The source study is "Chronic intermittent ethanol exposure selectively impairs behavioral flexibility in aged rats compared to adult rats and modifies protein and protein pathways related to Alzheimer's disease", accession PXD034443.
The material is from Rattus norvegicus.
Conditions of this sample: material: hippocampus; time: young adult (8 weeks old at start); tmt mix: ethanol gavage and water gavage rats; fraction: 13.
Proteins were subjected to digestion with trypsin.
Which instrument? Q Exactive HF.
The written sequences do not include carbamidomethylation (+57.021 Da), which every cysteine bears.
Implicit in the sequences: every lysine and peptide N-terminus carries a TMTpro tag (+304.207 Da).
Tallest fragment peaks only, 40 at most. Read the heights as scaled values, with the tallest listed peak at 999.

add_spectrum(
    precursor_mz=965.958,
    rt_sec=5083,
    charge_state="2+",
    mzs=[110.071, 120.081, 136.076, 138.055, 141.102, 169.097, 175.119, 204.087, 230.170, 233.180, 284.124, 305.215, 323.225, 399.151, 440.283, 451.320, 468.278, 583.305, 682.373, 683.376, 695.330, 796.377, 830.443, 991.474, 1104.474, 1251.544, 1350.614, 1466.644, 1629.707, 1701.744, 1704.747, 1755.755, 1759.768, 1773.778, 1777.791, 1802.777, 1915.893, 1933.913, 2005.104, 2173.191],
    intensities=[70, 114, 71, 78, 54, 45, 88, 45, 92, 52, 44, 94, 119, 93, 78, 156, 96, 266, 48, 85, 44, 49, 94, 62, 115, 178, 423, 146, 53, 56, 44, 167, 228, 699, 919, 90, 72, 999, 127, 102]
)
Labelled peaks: 120.081 [immonium F]; 136.076 [immonium Y]; 175.119 [y1]; 305.215 [tag ion]; 440.283 [a1]; 468.278 [b1]; 583.305 [b2]; 682.373 [b3]
Sequence: YDVFCFTSNFNGR
Chance of being right: 90%
Theoretical neutral mass: 1929.9004 Da; Bonds covered: 4 of 12; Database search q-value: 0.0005; Source protein: Hyaluronan and proteoglycan link protein 1 (Hapln1, P03994); Location: 248-260; Organism: Rattus norvegicus; Neutral mass: 1929.901 Da